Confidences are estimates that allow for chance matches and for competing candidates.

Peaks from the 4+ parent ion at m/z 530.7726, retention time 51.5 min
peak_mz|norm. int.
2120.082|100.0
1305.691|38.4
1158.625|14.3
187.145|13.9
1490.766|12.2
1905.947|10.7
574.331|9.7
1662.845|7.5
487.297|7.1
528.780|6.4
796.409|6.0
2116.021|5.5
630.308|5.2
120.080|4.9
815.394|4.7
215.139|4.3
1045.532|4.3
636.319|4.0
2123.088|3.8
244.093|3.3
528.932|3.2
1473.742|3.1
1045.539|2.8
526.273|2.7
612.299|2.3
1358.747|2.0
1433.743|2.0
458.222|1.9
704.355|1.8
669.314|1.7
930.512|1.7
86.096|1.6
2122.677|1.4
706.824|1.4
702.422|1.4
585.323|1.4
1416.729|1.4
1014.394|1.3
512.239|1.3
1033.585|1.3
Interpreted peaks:
2120.082 → parent
1305.691 → y_11
1158.625 → y_10
187.145 → a_2
1490.766 → y_13
1905.947 → y_17
574.331 → y_5
1662.845 → y_15
487.297 → y_4
796.409 → y_14 2+
630.308 → b_6
120.080 → F immonium
815.394 → b_8
215.139 → b_2
244.093 → internal DQ
1473.742 → y_13-NH3
1045.539 → y_9
526.273 → parent-H2O 4+
612.299 → b_6-H2O
1433.743 → y_12
458.222 → b_4
669.314 → b_7-H2O
930.512 → y_8
86.096 → L/I immonium
702.422 → y_6
1416.729 → y_12-NH3
512.239 → b_5-NH3
Assignment: TLDQATGQFLDNNKSPSRK
Assignment confidence: near certain
Elemental formula: C89H146N28O32
Precursor error: -2.1 ppm
Backbone bonds with an ion: 12 of 18
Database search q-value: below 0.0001
Measured neutral mass: 2119.061 Da
Stretches of unproven order: T1-L2, D3-Q4, P16-K19

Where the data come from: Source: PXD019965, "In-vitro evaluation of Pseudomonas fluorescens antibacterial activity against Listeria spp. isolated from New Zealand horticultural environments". Origin (species): Pseudomonas fluorescens. Conditions of this sample: material: cells; medium: BHI broth; time: 24 h growth; extract: whole-cell lysate, tryptic digest. For digestion, trypsin was used. For these measurements the instrument was TripleTOF 6600.